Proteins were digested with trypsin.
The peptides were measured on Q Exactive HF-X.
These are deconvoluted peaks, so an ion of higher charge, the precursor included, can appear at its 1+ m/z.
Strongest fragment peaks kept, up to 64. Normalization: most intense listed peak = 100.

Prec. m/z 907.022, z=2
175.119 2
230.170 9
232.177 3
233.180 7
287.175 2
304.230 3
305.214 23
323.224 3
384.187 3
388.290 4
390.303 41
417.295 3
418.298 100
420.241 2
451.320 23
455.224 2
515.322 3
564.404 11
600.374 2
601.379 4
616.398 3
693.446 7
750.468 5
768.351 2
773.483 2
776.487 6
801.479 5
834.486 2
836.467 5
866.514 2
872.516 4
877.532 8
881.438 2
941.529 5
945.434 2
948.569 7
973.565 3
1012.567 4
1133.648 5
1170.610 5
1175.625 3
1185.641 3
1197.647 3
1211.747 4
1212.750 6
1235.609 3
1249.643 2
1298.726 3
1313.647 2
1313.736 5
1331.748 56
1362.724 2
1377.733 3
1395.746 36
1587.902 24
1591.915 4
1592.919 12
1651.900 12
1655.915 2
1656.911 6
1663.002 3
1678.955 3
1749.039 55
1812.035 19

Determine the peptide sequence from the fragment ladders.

Precursor record: m/z 907.022 | charge 2+ | neutral mass 1812.029 Da.

Reading the y ions from the C-terminus, with water plus a proton (19.018) as the start:
y1 451.320: +432.302 = K(+304.21)
y2 564.404: +113.084 = L/I
y3 693.446: +129.042 = E
y5 941.529: +248.083 = possibly M(+15.99) + T
y6 1012.567: +71.038 = A
y8 1197.647: +185.080 = possibly A + N, or G + Q
y10 1395.746: +198.099 = possibly P + T
Remaining mass between the last y ion and MH+: 417.29 = L/I with the terminal +304.21

b ions: N-terminus first, starting mass one proton (1.007):
b1 418.298: +417.291 = L/I with the terminal +304.21
b3 616.398: +198.100 = possibly P + T
b5 801.479: +185.081 = possibly A + N, or G + Q
b6 872.516: +71.037 = A
b7 973.565: +101.049 = T
b9 1249.643: +276.078 = possibly E + M(+15.99)
b10 1362.724: +113.081 = L/I
Remainder from the last b ion to MH+ minus water: 432.30 = K(+304.21)

The complement of y 693.446 lies 147.03 from b 973.565: M(+15.99)

These steps get as far as [TMTpro]-L(198.100 Da)(185.081 Da)ATM[Oxidation]ELK[TMTpro], leaving the gaps open. Each L may be isoleucine.

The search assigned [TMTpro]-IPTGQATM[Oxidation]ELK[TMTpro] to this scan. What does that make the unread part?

PT weighs 198.100, for the gap of 198.100.
GQ weighs 185.080, for the gap of 185.081.
Peptide mass: 1812.031 Da (calculated).

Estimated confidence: firm, 99%
Marked peaks:
ion	m/z
tag ion	305.214
PTGQ internal	384.187
a1	390.303
b1	418.298
y1	451.320
PTGQA internal	455.224
y2	564.404
b3	616.398
y3	693.446
a5	773.483
y4-CH4SO	776.487
b5	801.479
b6	872.516
y5-CH4SO	877.532
y5	941.529
y6-CH4SO	948.569
b7	973.565
y6	1012.567
y8-CH4SO	1133.648
b9-CH4SO	1185.641
y8	1197.647
b9	1249.643
b10-CH4SO	1298.726
y10-CH4SO	1331.748
b10	1362.724
y10-H2O	1377.733
y10	1395.746